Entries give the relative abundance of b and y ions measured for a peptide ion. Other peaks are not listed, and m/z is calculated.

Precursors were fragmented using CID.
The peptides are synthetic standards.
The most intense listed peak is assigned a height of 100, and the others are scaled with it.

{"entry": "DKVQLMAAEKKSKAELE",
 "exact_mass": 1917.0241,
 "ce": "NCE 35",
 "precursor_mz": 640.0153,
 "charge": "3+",
 "Mz": [236.132,244.129,261.145,295.163,338.679,343.198,358.194,390.187,393.713,402.727,429.231,461.224,466.774,471.256,531.295,557.800,566.814,584.340,589.319,665.363,667.853,676.351,715.381,724.395,729.411,764.929,786.418,788.424,804.446,829.451,837.958,857.455,885.993,932.541,986.498,1061.584,1114.593,1132.621,1203.658,1242.688,1334.698,1447.782],
 "int": [1,5,5,1,1,5,1,1,1,3,2,2,12,2,3,7,24,6,5,4,7,6,6,13,6,21,8,39,9,17,100,3,26,3,5,1,2,2,1,1,1,1],
 "annotation": ["b4 2+","b2","y2","y5 2+","y6 2+","b3","b6 2+","y3","b7 2+","y7 2+","b8 2+","y4","y8 2+","b4","y9 2+","b10 2+","y10 2+","b5","y5","b12 2+","y12 2+","y6","b6","y13 2+","b13 2+","b14 2+","b7","y14 2+","y7","b15 2+","y15 2+","b8","b16 2+","y8","b9","y9","b10","y10","y11","b11","y12","y13"]}

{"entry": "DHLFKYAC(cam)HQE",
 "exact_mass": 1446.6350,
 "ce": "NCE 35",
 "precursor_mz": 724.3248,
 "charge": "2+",
 "Mz": [253.093,276.119,321.174,366.177,404.158,413.178,438.224,468.206,513.246,518.239,541.740,573.209,586.769,598.282,641.341,644.246,650.798,666.811,804.404,807.309,875.441,935.404,1035.472,1082.472,1172.531,1195.556,1300.589],
 "int": [18,3,1,25,1,7,1,1,11,1,1,11,5,5,13,11,34,100,5,24,10,25,7,33,14,15,1],
 "annotation": ["b2","y2","b5 2+","b3","y6 2+","y3","b7 2+","y7 2+","b4","b8 2+","y8 2+","y4","b9 2+","y9 2+","b5","y5","b10 2+","y10 2+","b6","y6","b7","y7","b8","y8","b9","y9","b10"]}

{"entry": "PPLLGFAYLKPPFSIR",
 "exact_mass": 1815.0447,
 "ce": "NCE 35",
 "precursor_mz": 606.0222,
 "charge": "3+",
 "Mz": [175.119,195.113,288.203,308.197,310.182,358.708,375.235,421.281,422.756,478.302,479.298,522.303,550.829,560.829,596.348,599.355,619.356,625.371,669.882,696.408,698.393,716.409,721.416,754.935,764.932,811.477,821.474,844.504,859.471,860.003,957.588,972.555,1100.650,1120.651,1191.688,1197.703,1294.756,1338.757,1395.778,1441.824],
 "int": [1,1,1,2,7,58,2,4,6,1,1,5,1,2,3,8,21,2,1,6,13,100,1,15,1,13,3,7,32,32,2,37,17,1,1,1,1,1,1,1],
 "annotation": ["y1","b2","y2","b3","y5 2+","y6 2+","y3","b4","y7 2+","b5","y8 2+","y4","b10 2+","y9 2+","y10 2+","b11 2+","y5","b6","y11 2+","b7","y12 2+","y6","b13 2+","y13 2+","b14 2+","y14 2+","b15 2+","y7","b8","y15 2+","y8","b9","b10","y9","y10","b11","b12","y11","y12","b13"]}

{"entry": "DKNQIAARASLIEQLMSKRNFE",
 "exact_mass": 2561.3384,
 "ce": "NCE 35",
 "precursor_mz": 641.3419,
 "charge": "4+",
 "Mz": [244.129,283.140,295.129,299.835,300.161,323.514,335.680,342.180,347.188,352.525,358.172,371.198,384.866,390.219,390.704,409.172,449.249,456.224,465.575,484.767,486.231,503.269,528.283,532.280,551.309,555.959,565.273,576.795,584.825,599.315,655.351,666.698,670.352,693.046,693.368,697.858,705.889,735.732,741.389,754.401,756.746,769.918,773.746,780.400,797.917,805.769,816.444,826.460,833.435,897.490,911.440,911.486,935.496,968.527,982.523,999.544,1024.524,1055.559,1077.594,1103.094,1134.616,1152.583,1168.643,1224.163,1281.626,1281.727,1394.710],
 "int": [5,1,6,2,2,2,7,5,3,1,5,5,3,5,5,3,8,10,3,15,7,2,19,8,10,7,16,21,32,16,25,3,8,34,34,14,19,62,7,14,9,28,100,26,5,22,7,16,7,8,20,20,2,5,2,3,10,3,1,1,12,4,3,1,1,1,1],
 "annotation": ["b2","y4 2+","y2","b8 3+","b5 2+","b9 3+","b6 2+","y8 3+","y5 2+","b10 3+","b3","b7 2+","y9 3+","b11 3+","y6 2+","y3","b8 2+","y7 2+","y11 3+","b9 2+","b4","y12 3+","b10 2+","y13 3+","b15 3+","y14 3+","y4","y9 2+","b11 2+","b5","y17 3+","b18 3+","b6","y18 3+","y5","y11 2+","b13 2+","y19 3+","b7","y12 2+","b20 3+","b14 2+","y20 3+","y6","y13 2+","b21 3+","y21 3+","b15 2+","y14 2+","b8","y7","y15 2+","b17 2+","b9","y17 2+","b18 2+","y8","b10","b19 2+","y19 2+","b20 2+","y9","b11","y21 2+","y10","b12","y11"]}

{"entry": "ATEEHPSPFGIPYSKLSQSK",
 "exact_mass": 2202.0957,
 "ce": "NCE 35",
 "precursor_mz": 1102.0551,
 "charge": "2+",
 "Mz": [362.203,431.177,449.235,527.235,562.320,568.236,604.338,632.304,665.289,690.414,752.321,757.352,769.914,777.446,818.441,821.399,849.374,886.970,921.457,940.510,996.442,1016.013,1029.002,1037.563,1053.464,1066.537,1150.647,1166.548,1207.668,1263.600,1354.737,1426.664,1451.789,1513.696,1538.821,1635.874,1641.791,1754.875,1772.933,1841.907,1969.965],
 "int": [1,2,8,1,9,30,1,1,2,4,12,1,3,8,16,1,1,27,2,2,10,4,6,100,10,6,7,77,12,2,2,6,27,4,8,57,6,4,1,2,1],
 "annotation": ["y3","b4","y4","b10 2+","y5","b5","y11 2+","b12 2+","b6","y6","b7","b14 2+","y14 2+","y7","y15 2+","b15 2+","b8","y16 2+","b17 2+","y8","b9","y18 2+","b19 2+","y9","b10","y19 2+","y10","b11","y11","b12","y12","b13","y13","b14","y14","y15","b15","b16","y16","b17","b18"]}

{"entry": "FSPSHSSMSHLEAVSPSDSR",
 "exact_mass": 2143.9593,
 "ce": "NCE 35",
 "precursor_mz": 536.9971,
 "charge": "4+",
 "Mz": [175.119,189.093,232.609,235.108,262.151,278.629,281.135,322.145,324.651,332.160,365.661,374.185,377.178,400.182,419.193,431.182,443.196,464.210,466.875,472.558,474.225,499.898,501.568,528.909,530.579,530.767,543.227,556.251,561.259,561.263,590.270,599.297,599.769,605.276,628.612,637.627,648.295,664.290,666.638,699.809,708.333,730.315,747.363,749.343,751.849,792.859,795.365,818.400,841.386,861.356,907.410,942.415,947.443,999.453,1198.531],
 "int": [1,1,1,12,11,1,36,2,21,1,1,3,4,2,1,3,2,14,8,2,19,14,6,94,16,16,10,2,32,32,4,1,4,3,3,100,16,4,14,14,4,1,3,69,1,57,3,1,1,2,1,1,1,1,1],
 "annotation": ["y1","y3 2+","y4 2+","b2","y2","b5 2+","y5 2+","b6 2+","y6 2+","b3","b7 2+","y7 2+","y3","b11 3+","b4","b8 2+","b12 3+","y4","b13 3+","y13 3+","y9 2+","b14 3+","y14 3+","b15 3+","y15 3+","y10 2+","b10 2+","b5","b16 3+","y5","b17 3+","y11 2+","b11 2+","y17 3+","b18 3+","y18 3+","y6","b12 2+","y19 3+","b13 2+","y13 2+","b7","y7","b14 2+","y14 2+","b15 2+","y15 2+","y8","b16 2+","b8","y17 2+","b18 2+","y9","y19 2+","b11"]}